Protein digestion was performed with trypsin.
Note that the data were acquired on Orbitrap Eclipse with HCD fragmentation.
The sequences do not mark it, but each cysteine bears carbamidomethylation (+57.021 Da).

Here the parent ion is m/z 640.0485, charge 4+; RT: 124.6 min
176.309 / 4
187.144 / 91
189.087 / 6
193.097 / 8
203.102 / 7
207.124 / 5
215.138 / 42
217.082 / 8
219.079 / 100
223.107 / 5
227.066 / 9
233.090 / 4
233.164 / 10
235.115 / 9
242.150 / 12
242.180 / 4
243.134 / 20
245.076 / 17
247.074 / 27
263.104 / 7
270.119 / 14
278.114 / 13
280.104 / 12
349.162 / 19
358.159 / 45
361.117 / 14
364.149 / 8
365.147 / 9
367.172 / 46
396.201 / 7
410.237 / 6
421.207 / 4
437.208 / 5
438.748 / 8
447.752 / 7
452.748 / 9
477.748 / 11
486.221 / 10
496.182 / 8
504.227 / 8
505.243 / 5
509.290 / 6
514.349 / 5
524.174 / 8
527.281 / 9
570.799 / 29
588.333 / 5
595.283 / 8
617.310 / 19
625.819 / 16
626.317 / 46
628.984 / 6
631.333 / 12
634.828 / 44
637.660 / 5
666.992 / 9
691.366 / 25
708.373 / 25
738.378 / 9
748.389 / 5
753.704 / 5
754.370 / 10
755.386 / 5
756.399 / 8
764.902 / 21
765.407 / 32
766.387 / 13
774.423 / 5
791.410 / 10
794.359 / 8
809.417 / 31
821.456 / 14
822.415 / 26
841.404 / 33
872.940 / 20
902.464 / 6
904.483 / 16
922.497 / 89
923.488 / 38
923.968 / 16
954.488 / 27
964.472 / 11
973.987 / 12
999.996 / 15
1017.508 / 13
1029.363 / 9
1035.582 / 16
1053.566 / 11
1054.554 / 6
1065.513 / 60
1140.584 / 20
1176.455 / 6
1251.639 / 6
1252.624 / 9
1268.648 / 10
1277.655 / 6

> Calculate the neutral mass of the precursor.
2556.165 Da; that is (m/z − 1.00728) times 4.

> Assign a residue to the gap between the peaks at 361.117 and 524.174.
The separation is 163.057, consistent with tyrosine (Y) at residue mass 163.063.

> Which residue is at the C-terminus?
Residue: glycine (G).

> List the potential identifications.
DMGGYSTTTDFIQSVISHLHPHGG
Match confidence: near certain, 99%
Alternatives: nothing close

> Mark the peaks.
m/z 189.087: ST internal
m/z 203.102: TT internal
m/z 217.082: TD internal
m/z 219.079: a2
m/z 242.150: IQ internal
m/z 247.074: b2
m/z 263.104: DF internal
m/z 270.119: y3
m/z 278.114: GGY internal
m/z 349.162: y4-H2O
m/z 361.117: b4
m/z 364.149: TDF internal
m/z 365.147: GGYS internal
m/z 367.172: y4
m/z 421.207: y8^2
m/z 477.748: y9^2
m/z 496.182: a5
m/z 504.227: y5
m/z 524.174: b5
m/z 527.281: y10^2
m/z 570.799: y11^2
m/z 617.310: y6
m/z 625.819: y12-H2O^2
m/z 626.317: y12-NH3^2
m/z 634.828: y12^2
m/z 691.366: y13^2
m/z 754.370: y7
m/z 764.902: y14^2
m/z 765.407: y14^2 iso1
m/z 822.415: y15^2
m/z 841.404: y8
m/z 872.940: y16^2
m/z 954.488: y9
m/z 973.987: y18^2
m/z 1017.508: y19^2
m/z 1053.566: y10
m/z 1140.584: y11
m/z 1176.455: b11
m/z 1268.648: y12

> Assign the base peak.
m/z 219.079 is identified as a2, representing the first 2 residues (DM), charge 1+, minus CO.